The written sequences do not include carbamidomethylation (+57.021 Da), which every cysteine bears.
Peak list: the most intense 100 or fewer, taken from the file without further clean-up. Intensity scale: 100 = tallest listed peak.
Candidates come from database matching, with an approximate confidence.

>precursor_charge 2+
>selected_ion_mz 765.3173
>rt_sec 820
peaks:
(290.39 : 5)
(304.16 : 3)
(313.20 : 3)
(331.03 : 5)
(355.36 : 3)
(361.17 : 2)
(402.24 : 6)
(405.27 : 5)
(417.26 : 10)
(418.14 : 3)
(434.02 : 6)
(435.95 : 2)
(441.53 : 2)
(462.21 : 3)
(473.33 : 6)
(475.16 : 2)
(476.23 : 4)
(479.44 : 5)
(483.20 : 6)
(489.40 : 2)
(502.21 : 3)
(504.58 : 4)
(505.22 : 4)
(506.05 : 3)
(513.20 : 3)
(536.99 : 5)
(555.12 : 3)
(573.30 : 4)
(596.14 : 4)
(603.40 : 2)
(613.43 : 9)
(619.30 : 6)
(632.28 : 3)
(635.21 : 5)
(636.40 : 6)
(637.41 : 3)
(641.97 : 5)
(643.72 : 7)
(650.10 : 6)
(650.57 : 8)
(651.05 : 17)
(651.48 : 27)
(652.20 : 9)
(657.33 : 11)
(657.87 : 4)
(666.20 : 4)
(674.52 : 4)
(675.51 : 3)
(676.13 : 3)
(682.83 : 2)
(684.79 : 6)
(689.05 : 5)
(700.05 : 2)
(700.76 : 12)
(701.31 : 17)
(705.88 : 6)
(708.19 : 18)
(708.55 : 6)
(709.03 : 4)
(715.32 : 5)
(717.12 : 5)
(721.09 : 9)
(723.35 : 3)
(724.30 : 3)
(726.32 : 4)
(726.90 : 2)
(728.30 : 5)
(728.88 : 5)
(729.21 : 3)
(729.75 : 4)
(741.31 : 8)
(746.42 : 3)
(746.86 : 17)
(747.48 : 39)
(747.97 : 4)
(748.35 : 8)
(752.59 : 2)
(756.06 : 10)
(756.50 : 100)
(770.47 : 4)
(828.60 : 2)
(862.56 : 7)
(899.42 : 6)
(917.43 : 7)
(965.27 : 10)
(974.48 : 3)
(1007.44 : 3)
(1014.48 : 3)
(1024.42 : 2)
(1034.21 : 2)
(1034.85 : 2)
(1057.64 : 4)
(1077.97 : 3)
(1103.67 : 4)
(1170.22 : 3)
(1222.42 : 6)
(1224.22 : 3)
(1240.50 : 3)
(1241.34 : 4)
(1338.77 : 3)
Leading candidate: ESSSSSHSQHGEDR
Probability: 0.99
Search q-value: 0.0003
Observed mass: 1528.620 Da
Stretches of unproven order: H7-S8, G11-E12, D13-R14
Assigned peaks: 756.50 (prec-H2O++), 700.76 (y13++), 657.33 (y12++), 965.27 (y8), 613.43 (y5), 741.31 (y6), 917.43 (b9), 899.42 (b9-H2O), 1222.42 (b12-H2O), 476.23 (y4), 723.35 (y6-H2O), 1240.50 (b12), 304.16 (b3)

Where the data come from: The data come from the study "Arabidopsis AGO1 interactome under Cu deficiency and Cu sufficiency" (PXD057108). Organism of origin: Arabidopsis thaliana. Protease for the digest: trypsin. Mass spectrometer: Orbitrap Fusion. Fragmentation method: CID. Fragment masses are of low resolution, good to about 0.5 m/z.